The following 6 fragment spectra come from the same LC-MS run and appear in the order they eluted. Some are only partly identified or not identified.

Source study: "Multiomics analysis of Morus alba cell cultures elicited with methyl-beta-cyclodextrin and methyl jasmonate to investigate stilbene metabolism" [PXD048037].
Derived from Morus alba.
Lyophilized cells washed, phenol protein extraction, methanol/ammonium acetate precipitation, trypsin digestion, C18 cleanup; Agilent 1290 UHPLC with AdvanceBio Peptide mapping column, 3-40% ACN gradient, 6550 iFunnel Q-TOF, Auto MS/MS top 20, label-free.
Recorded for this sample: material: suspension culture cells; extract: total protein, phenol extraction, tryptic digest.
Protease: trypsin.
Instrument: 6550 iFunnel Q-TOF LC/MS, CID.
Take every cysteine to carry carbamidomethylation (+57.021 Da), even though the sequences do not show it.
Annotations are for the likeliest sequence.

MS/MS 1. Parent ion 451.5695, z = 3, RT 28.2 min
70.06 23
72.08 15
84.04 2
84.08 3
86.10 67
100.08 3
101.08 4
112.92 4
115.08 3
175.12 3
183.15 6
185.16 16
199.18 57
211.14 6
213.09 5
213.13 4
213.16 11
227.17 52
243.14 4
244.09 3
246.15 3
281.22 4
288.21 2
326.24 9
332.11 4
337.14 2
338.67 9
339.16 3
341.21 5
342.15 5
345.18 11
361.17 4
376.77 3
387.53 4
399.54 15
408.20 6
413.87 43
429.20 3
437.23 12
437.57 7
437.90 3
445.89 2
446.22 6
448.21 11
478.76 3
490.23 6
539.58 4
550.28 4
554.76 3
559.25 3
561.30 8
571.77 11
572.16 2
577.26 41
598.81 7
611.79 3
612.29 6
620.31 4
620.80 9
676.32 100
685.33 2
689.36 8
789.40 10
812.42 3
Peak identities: -
First choice: no peptide assigned

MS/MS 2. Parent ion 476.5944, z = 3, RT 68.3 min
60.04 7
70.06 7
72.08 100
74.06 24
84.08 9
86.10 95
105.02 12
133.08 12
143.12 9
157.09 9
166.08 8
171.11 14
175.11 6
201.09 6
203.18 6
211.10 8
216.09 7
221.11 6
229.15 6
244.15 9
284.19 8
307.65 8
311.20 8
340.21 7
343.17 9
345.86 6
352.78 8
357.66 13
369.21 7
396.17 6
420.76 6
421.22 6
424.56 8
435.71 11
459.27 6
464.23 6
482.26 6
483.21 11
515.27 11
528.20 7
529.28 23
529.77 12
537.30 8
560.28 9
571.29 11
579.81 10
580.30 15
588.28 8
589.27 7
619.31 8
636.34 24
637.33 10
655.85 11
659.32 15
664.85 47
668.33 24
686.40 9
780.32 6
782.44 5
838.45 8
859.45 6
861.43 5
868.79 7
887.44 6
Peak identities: 72.08 = immonium V | 86.10 = immonium L/I | 157.09 = b2 | 201.09 = int(AE) | 424.56 = y11 3+ | 435.71 = y7-NH3 2+ | 529.28 = y9 2+ | 571.29 = y10-NH3 2+ | 579.81 = y10 2+ | 588.28 = y4 | 636.34 = y11 2+ | 655.85 = y12-H2O 2+ | 659.32 = y5 | 664.85 = y12 2+ | 887.44 = y7
First choice: VGLTGLT[Formyl]VAEHFR
Confidence: fair
Competing matches: VGLT[Formyl]GLTVAEHFR (speculative)
Localization is not certain.

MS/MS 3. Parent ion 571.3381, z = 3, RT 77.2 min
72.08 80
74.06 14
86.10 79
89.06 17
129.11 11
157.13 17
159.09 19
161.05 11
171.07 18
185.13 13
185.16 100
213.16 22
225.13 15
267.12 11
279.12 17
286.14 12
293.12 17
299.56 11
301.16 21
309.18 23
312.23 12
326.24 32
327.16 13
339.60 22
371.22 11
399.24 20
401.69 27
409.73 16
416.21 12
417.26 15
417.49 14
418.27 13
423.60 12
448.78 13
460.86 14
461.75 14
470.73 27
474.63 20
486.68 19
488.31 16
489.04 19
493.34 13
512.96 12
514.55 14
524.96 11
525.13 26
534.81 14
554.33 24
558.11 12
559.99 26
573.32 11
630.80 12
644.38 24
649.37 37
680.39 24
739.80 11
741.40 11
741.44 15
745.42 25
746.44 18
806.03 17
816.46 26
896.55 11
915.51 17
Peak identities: 72.08 = immonium V | 74.06 = immonium T | 86.10 = immonium L/I | 129.11 = immonium R | 185.16 = a2 | 213.16 = b2 | 326.24 = b3 | 399.24 = y3-H2O | 417.26 = y3 | 644.38 = y6 | 649.37 = y13-H2O 2+ | 680.39 = b7-H2O | 745.42 = y7 | 816.46 = y8 | 896.55 = b9 | 915.51 = y9
First choice: LVLADSVVVATGAVAK[Carbamyl]R
Confidence: tentative

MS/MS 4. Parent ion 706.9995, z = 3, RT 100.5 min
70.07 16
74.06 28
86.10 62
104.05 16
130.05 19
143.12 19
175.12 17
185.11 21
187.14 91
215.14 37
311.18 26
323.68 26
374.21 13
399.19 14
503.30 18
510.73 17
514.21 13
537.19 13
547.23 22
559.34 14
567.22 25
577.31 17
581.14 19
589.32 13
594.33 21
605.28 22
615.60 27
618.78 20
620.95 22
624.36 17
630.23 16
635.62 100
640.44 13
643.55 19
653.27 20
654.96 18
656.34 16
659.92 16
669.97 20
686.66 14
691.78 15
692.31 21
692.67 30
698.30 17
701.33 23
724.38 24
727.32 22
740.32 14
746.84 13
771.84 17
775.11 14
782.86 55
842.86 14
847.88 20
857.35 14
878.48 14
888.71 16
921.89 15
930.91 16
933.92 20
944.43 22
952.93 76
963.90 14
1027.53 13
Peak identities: 70.07 = immonium P | 86.10 = immonium L/I | 175.12 = y1 | 187.14 = a2 | 215.14 = b2 | 577.31 = y5 | 635.62 = y17 3+ | 701.33 = prec-NH3 3+ | 724.38 = y6 | 782.86 = y14 2+ | 944.43 = y17-NH3 2+ | 952.93 = y17 2+ | 1027.53 = y9
First choice: ITPNELAEADGFVFGFPTR + a calcium ion in place of two protons (+37.947 Da) (site open)
Confidence: speculative

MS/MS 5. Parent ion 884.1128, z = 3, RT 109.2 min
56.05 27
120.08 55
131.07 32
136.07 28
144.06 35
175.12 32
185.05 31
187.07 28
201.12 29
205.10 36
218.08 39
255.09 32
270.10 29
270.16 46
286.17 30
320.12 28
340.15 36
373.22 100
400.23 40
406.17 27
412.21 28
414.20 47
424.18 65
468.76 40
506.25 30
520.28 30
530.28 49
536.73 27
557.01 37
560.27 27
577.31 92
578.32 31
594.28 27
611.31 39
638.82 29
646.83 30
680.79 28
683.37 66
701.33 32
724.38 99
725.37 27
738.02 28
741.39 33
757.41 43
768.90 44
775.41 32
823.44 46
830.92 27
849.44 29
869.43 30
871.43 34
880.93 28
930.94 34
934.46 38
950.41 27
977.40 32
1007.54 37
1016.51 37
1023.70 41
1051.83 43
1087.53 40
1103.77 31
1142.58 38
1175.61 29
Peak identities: 120.08 = immonium F | 175.12 = y1 | 320.12 = int(DGF) | 373.22 = y3 | 520.28 = y4 | 560.27 = y5-NH3 | 577.31 = y5 | 683.37 = b6 | 724.38 = y6 | 823.44 = y7 | 1142.58 = y10
First choice: SDVPK[Carbamyl]ITPNELAEADGFVFGFPTR
Confidence: tentative

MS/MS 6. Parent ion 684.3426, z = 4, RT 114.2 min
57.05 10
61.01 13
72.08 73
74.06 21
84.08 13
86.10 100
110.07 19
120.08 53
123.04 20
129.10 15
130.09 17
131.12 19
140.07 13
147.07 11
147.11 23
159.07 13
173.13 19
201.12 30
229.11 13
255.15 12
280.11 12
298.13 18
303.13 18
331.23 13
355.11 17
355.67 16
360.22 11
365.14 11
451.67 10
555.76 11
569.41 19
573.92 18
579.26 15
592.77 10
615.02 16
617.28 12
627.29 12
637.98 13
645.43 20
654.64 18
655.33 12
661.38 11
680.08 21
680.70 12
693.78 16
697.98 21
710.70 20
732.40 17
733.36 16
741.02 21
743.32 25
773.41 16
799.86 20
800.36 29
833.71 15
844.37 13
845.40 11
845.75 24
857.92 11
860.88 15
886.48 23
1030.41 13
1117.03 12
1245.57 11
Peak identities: 72.08 = immonium V | 74.06 = y1 2+ | 84.08 = immonium K-NH3 | 86.10 = immonium L/I | 110.07 = immonium H | 129.10 = y1-H2O | 130.09 = y1-NH3 | 147.11 = y1 | 173.13 = a2 | 201.12 = b2 | 331.23 = y3 | 680.08 = prec-NH3 4+ | 773.41 = y7 | 845.40 = y22 3+ | 886.48 = y8 | 1117.03 = y19 2+
First choice: VTGMLLEMDQTEVLHLLESPEALK plus a potassium ion in place of a proton (+37.956 Da), site not determined
Confidence: tentative